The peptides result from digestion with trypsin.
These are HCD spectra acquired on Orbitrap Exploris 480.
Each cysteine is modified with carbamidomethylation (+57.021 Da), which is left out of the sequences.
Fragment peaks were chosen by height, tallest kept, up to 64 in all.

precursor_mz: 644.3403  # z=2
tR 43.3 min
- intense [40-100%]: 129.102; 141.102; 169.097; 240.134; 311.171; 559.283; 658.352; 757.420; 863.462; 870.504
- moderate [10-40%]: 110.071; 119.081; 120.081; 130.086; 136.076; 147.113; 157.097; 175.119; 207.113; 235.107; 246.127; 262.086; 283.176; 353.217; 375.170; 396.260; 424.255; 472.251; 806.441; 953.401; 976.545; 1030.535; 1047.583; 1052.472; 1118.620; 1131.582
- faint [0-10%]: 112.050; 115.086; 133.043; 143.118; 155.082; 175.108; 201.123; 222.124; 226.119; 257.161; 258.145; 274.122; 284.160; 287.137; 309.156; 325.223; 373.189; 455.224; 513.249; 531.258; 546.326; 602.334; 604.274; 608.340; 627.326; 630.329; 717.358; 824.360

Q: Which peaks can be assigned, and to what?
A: {"y1 +R": 175.119, "y4 +PAE": 472.251, "y5 +S": 559.283, "y6 +V": 658.352, "y7 +V": 757.420, "y8 +L": 870.504, "y9 +C": 1030.535, "y10 +T": 1131.582, "b2 +GV": 157.097, "b3 +T": 258.145, "b5 +CL": 531.258, "b6 +V": 630.329, "y2-NH3": 287.137, "y4-NH3": 455.224, "b3-H2O": 240.134, "b5-H2O": 513.249, "a2": 129.102, "a6": 602.334, "int(VT)": 201.123, "int(CL-CO)": 246.127, "int(TC)": 262.086, "int(CL)": 274.122, "int(VSP)": 284.160, "int(CLV)": 373.189, "int(TCL)": 375.170, "immonium C(cam)": 133.043}

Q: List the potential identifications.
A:
  GVTCLVVSPAER (confidence 99%)
Likely co-fragmented peptide: APAALGPYSQAIK, charge 2, m/z 643.86; its peaks: y1 147.113, b2 169.097, b4 311.171, b5 424.255, y5 546.326, y7 806.441, y8 863.462, y9 976.545, y10 1047.583, y11 1118.620